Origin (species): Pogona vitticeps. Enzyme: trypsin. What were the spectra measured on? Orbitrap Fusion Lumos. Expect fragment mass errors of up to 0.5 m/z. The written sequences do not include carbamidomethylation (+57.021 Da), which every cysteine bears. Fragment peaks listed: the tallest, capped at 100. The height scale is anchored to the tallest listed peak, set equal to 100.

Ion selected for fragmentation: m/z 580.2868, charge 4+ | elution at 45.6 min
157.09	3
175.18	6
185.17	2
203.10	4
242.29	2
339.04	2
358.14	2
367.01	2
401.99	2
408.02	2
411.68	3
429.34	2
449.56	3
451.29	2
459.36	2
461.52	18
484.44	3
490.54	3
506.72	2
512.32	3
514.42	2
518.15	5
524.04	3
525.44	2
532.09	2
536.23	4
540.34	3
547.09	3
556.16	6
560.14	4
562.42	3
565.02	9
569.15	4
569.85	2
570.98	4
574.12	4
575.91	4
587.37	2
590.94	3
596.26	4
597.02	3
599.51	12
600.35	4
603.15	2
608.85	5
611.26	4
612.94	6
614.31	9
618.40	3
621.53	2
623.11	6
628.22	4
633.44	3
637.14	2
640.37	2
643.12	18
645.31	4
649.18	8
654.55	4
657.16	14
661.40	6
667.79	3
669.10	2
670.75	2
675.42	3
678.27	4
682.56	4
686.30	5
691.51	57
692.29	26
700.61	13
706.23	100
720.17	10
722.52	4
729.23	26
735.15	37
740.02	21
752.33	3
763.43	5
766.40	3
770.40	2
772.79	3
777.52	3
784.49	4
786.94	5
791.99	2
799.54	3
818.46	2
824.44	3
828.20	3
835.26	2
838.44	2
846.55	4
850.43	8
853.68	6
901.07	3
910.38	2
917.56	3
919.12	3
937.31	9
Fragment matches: y10^2 at 599.51, y11^2 +S at 643.12, y12^2 +P at 691.51, y12^3 at 461.52, y13^2 +S at 735.15, y18^3 at 657.16, y19^3 +F at 706.23, y20^3 +T at 740.02, b2 +TT at 203.10, b8 at 850.43, b9 +S at 937.31
Peptide call: TTFSRASVSPSSGFRSQSWSR - 99%
PTMs: none | Molecular formula: C99H152N32O33 | Explained intensity: 45% | Backbone bonds with an ion: 7 of 20 | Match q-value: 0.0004 | Order not fixed by the main ion series: S4-V8, S12-R21